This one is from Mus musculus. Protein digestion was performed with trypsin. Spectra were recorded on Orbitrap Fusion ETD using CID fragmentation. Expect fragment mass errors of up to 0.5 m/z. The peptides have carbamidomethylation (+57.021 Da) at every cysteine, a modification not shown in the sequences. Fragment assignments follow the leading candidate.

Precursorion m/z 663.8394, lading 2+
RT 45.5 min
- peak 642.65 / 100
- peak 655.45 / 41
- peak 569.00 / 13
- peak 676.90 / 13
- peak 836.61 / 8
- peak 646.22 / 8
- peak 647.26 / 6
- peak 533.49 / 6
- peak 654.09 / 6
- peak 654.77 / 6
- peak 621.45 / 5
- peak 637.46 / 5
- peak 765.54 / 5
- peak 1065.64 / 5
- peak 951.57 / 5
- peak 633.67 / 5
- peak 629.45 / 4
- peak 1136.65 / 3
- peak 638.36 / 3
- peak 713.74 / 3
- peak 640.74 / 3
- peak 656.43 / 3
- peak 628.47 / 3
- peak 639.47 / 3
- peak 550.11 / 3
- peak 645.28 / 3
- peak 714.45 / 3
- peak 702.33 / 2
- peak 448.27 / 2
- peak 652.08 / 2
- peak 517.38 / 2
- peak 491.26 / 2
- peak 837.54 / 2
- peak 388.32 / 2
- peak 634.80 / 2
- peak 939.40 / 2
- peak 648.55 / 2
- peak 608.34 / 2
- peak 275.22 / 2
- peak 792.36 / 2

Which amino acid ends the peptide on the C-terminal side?
K, lysine.

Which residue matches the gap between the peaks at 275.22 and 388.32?
The difference is 113.10, which corresponds to leucine or isoleucine (L/I), residue mass 113.08.

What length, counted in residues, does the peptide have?
11 residues in total.

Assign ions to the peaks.
275.22 is y_2 +QK, 388.32 is y_3 +L, 1065.64 is y_9, 533.49 is y_9²⁺, 1136.65 is y_10 +A, 569.00 is y_10²⁺, 765.54 is b_6, 939.40 is b_8 +SS

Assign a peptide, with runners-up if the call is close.
(carb)-M(ox)AILYNSSLQK 90%

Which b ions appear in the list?
b6 and b8.

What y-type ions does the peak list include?
y2, y3, y9 and y10.